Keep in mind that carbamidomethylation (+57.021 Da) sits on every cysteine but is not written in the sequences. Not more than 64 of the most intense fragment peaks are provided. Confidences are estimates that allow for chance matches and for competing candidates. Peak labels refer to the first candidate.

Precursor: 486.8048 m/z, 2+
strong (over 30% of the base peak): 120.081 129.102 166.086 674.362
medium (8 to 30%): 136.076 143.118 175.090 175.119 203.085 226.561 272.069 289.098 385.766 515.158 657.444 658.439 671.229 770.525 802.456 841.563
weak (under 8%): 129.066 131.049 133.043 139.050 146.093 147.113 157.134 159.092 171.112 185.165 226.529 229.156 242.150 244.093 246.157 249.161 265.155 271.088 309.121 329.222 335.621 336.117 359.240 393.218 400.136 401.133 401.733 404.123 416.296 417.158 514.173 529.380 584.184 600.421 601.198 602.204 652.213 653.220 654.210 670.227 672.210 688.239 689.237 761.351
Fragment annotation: 175.090 = a2 | 175.119 = y1 | 203.085 = b2 | 329.222 = y6^2 | 385.766 = y7^2 | 416.296 = y3 | 529.380 = y4 | 600.421 = y5 | 657.444 = y6 | 770.525 = y7 | 841.563 = y8
Likeliest peptide: MALGAIIKR
Reliability: confident
Elemental formula: C43H81N13O10S
Theoretical neutral mass: 971.5950 Da
Intensity explained: 19%
Bonds covered: 7 of 8
Protein: 4Fe-4S dicluster domain-containing protein (CBS1_01710, A0ABX5QQC3)
Species: Fervidobacterium changbaicum
Observed mass: 971.595 Da
Cleavage: one end was not made by the enzyme

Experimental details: Taxon: Fervidobacterium changbaicum. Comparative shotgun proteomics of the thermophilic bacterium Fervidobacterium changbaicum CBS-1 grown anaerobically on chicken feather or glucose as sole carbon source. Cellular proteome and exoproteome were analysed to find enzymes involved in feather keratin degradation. Experimental condition: strain: CBS-1; genome: CP026721. The sample was digested using trypsin. Spectra from Orbitrap Exploris 480.